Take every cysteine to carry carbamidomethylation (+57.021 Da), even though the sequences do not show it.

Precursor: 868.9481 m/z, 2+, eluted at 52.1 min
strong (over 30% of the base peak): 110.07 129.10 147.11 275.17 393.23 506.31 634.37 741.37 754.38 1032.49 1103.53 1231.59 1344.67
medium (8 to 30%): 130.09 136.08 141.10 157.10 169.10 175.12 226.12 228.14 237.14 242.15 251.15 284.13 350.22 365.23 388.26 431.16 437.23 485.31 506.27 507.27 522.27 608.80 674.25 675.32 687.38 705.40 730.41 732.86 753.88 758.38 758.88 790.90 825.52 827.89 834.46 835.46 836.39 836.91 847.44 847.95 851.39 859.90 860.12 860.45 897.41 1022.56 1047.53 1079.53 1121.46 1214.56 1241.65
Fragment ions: {"y1": 147.11, "y3": 275.17, "y4": 388.26, "y7": 687.38, "y10": 1032.49, "y11": 1103.53, "y12": 1231.59, "y13": 1344.67, "y14^2": 741.37, "y15^2": 790.90, "b1": 157.10, "b3": 393.23, "b4": 506.31, "b5": 634.37, "b6": 705.40, "b12^2": 675.32, "y1-NH3": 130.09, "y12-NH3": 1214.56, "y14-NH3^2": 732.86, "b8-NH3^2": 437.23, "a1": 129.10, "a3": 365.23, "VH internal": 237.14, "LQ internal": 242.15, "HL internal": 251.15, "VHL internal": 350.22, "imm H": 110.07}
Leading candidate: [Carbamyl]-IVHLQAGQCGNQIGAK (50%) / [Carbamyl]-IVHIQAGQCGNQIGAK (50%)
Leucine and isoleucine cannot be told apart here.
Precursor neutral mass: 1735.882 Da

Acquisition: The sample comes from Homo sapiens. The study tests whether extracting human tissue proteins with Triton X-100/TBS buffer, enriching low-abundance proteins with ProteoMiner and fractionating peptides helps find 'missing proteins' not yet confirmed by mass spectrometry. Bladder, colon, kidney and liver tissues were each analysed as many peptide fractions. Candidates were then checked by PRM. The sample: material: bladder tissue; method: LC-MS/MS, Q Exactive HF. Spectra were acquired by HCD fragmentation.